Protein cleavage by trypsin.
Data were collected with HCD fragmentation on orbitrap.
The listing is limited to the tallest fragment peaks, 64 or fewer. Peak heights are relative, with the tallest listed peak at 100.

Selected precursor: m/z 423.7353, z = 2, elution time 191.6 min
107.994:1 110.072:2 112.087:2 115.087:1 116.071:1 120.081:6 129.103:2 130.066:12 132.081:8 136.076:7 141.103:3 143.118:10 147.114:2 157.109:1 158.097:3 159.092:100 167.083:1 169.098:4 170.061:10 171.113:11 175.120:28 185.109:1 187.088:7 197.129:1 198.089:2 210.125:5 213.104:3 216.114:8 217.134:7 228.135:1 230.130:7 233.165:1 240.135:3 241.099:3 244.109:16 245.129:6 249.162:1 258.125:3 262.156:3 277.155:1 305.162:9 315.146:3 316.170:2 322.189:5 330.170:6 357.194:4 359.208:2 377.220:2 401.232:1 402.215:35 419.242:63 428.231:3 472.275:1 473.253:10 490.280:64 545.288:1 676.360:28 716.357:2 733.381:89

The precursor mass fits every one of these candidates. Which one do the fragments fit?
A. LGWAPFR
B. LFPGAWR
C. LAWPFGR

A; LGWAPFR. Tally of matched b and y ions: 9 for A, 3 for B and 2 for C.

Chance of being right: 99%
Assignments: 159.092 is Imm-W; 733.381 is y6; 490.280 is y4; 419.242 is y3; 402.215 is y3-NH3; 175.120 is y1; 676.360 is y5; 244.109 is internal GW; 171.113 is b2; 473.253 is y4-NH3; 143.118 is a2; 305.162 is y2-NH3; 216.114 is internal GW-CO; 217.134 is internal PF-CO; 230.130 is internal WA-CO; 330.170 is y5-NH3^2; 245.129 is internal PF; 120.081 is Imm-F; 322.189 is y2; 357.194 is b3; 169.098 is internal AP; 258.125 is internal WA; 141.103 is internal AP-CO; 315.146 is internal GWA; 428.231 is b4; 112.087 is Imm-R-NH3; 716.357 is y6-NH3; 401.232 is y3-H2O; 157.109 is y1-H2O